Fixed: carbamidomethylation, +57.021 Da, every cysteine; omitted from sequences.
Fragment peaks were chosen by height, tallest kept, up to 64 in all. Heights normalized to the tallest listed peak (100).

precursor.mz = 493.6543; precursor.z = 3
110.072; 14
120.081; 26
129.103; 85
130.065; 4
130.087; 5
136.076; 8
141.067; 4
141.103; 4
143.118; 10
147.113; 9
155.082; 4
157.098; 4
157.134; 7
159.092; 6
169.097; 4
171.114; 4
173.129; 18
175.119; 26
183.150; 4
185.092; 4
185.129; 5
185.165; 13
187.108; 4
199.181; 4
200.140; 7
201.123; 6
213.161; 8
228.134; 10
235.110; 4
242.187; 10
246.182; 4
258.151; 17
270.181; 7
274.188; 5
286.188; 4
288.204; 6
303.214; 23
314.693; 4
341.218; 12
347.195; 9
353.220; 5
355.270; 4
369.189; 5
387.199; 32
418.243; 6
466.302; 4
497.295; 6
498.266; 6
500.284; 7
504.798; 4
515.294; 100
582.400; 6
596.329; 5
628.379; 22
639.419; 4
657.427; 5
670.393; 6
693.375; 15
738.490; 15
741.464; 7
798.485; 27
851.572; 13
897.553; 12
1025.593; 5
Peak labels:
m/z 147.113: y1 +K
m/z 303.214: y2 +R
m/z 418.243: y3 +D
m/z 515.294: y4 +P
m/z 258.151: y4 2+
m/z 628.379: y5 +L
m/z 314.693: y5 2+
m/z 741.464: y6 +L
m/z 798.485: y7 +G
m/z 897.553: y8 +V
m/z 242.187: b2 +LK
m/z 355.270: b3 +L
m/z 582.400: b5 +VQ
m/z 738.490: b7 +VG
m/z 851.572: b8 +L
m/z 129.103: y1-H2O
m/z 130.087: y1-NH3
m/z 286.188: y2-NH3
m/z 498.266: y4-NH3
m/z 504.798: y9-NH3 2+
m/z 143.118: int. GL-CO
m/z 157.098: int. VG
m/z 171.114: int. GL
m/z 185.165: int. LV-CO
m/z 200.140: int. VQ-CO
m/z 213.161: int. LV
m/z 228.134: int. VQ
m/z 270.181: int. VGL
m/z 341.218: int. LVQ
m/z 369.189: int. PDR
Proposed sequence: LKLVQVGLLPDRK (0.99)
Calculated mass: 1477.9344 Da
Precursor error: +4.5 ppm
Matched intensity: 63%
Bond coverage: 10 of 12
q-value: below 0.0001
Measured neutral mass: 1477.941 Da
Residues the ladder does not order: L1-K2, V4-Q5

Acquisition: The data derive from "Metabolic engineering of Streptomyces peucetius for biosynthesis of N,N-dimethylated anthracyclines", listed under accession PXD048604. Source organism: Streptomyces peucetius subsp. caesius. enzyme=trypsin. The mass spectrometer used was Q Exactive HF, with HCD as the fragmentation method.